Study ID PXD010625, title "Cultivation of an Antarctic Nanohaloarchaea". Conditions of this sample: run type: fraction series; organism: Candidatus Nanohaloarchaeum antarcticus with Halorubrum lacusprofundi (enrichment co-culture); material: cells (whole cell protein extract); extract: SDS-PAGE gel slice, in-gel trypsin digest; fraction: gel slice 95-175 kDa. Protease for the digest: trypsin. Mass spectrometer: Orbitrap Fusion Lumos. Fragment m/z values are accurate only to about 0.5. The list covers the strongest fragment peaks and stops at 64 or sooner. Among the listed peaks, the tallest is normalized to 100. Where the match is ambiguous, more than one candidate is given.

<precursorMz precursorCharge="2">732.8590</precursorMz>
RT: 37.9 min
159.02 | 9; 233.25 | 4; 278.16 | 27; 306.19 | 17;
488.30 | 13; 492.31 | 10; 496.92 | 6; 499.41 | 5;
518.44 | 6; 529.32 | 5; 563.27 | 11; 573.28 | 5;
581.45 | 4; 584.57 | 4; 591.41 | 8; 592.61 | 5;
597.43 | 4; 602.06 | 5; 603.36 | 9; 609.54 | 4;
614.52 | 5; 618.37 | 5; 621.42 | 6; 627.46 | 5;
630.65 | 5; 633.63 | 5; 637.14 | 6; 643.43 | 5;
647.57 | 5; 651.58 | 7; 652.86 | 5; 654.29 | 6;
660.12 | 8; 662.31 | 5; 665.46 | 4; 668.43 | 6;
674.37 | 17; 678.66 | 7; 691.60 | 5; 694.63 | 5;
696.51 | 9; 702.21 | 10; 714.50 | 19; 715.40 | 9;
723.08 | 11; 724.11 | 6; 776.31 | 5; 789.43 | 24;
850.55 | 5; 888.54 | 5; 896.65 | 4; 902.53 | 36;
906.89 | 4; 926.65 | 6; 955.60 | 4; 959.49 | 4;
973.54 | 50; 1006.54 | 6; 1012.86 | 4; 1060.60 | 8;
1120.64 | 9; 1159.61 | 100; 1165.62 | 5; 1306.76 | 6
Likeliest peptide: (cam)-TFWALDADLAER
Confidence: 0.80
Other possibilities: other 0.20
Measured neutral mass: 1463.703 Da
Peak assignments:
278.16: a2
306.19: b2
488.30: y4
492.31: b3
563.27: b4
603.36: y5
674.37: y6
789.43: y7
902.53: y8
955.60: y9-H2O
959.49: b8-H2O
973.54: y9
1159.61: y10
1306.76: y11